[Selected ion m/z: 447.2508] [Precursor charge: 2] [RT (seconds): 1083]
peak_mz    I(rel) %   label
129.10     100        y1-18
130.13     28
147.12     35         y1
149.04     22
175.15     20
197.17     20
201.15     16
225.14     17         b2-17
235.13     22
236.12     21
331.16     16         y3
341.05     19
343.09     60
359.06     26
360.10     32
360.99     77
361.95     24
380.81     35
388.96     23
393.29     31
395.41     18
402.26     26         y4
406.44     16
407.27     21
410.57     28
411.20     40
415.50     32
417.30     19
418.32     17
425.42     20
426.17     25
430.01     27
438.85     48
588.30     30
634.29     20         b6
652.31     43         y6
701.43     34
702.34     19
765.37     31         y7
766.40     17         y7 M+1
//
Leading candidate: KLCM(+15.99)AALK, firm
Monoisotopic mass: 892.4874 Da
Precursor mass error: -0.4 ppm
Intensity explained: 26%
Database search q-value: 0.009
Observed mass: 892.487 Da
Order not shown by the fragments: C3-M4

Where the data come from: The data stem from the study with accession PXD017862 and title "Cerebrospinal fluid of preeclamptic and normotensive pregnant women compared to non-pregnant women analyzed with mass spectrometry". The specimen is from Homo sapiens. Recorded for this sample: material: cerebrospinal fluid. Proteins were cut into peptides with trypsin. Precursors were fragmented using HCD; instrument: Orbitrap Fusion Lumos. Expect fragment mass errors of up to 0.5 m/z.